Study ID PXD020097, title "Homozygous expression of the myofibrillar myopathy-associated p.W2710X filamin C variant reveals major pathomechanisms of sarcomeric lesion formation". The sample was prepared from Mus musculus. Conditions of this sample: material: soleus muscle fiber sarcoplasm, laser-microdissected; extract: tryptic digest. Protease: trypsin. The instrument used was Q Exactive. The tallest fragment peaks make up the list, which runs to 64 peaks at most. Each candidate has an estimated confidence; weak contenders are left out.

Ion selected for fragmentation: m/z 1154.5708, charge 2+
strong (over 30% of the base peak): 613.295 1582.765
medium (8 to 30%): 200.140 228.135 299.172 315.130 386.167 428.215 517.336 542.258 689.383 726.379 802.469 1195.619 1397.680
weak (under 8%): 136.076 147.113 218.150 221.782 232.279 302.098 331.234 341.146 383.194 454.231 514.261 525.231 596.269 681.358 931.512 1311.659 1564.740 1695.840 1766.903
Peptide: (cam)-VAAENAIGQSDYTEIGDSVLAK
Probability: 0.75
Measured neutral mass: 2307.127 Da
Ions assigned: 136.076 = imm(Y); 147.113 = y1; 200.140 = a2; 218.150 = y2; 228.135 = b2; 299.172 = b3; 315.130 = int AEN; 331.234 = y3; 386.167 = int AAEN; 428.215 = b4; 514.261 = a5; 517.336 = y5; 525.231 = b5-NH3; 542.258 = b5; 596.269 = b6-NH3; 613.295 = b6; 689.383 = y7; 726.379 = b7; 802.469 = y8; 931.512 = y9; 1195.619 = y11; 1397.680 = y13; 1564.740 = y15-H2O; 1582.765 = y15; 1695.840 = y16